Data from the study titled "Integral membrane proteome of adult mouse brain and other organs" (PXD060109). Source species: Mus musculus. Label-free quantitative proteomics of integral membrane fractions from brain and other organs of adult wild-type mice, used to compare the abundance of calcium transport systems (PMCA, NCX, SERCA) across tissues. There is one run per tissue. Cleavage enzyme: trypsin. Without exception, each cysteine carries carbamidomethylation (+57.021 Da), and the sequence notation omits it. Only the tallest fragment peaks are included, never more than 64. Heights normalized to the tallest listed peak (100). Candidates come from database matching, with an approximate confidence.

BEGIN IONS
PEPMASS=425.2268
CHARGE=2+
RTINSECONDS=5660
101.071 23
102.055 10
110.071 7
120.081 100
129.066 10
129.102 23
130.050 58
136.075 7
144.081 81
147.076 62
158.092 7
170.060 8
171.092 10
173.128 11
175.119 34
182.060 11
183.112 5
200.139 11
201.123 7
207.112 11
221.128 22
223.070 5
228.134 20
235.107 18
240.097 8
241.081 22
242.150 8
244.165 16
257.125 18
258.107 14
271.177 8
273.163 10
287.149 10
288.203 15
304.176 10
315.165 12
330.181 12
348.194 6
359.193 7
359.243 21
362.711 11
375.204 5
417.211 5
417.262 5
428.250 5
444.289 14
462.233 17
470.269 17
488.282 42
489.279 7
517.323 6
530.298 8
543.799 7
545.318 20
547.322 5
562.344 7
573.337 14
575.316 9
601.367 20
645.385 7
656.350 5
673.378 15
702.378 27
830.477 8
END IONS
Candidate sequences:
  FSLNLQQ, confident
Elemental formula: C38H60N10O12 | Precursor error: -0.2 ppm | Matched intensity: 39% | Bond coverage: 6 of 6 | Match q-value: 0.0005 | From protein: Polypeptide N-acetylgalactosaminyltransferase 2 (Galnt2, Q6PB93) | Residues: 564-570 | Organism: Mus musculus
Ion assignments:
* 147.076 = y1
* 702.378 = y6
* 235.107 = b2
* 348.194 = b3
* 462.233 = b4
* 575.316 = b5
* 129.066 = y1-H2O
* 130.050 = y1-NH3
* 257.125 = y2-H2O
* 258.107 = y2-NH3
* 330.181 = b3-H2O
* 207.112 = a2
* 547.322 = a5
* 315.165 = internal SLN
* 428.250 = internal SLNL
* 101.071 = imm(Q)
* 120.081 = imm(F)
Likely interfering peptide: FRLQQLEALR, charge 3, m/z 425.25; its peaks: y1 175.119, y2 288.203, b2 304.176, b3 417.262, y4 488.282, b4 545.318, y5 601.367, b5 673.378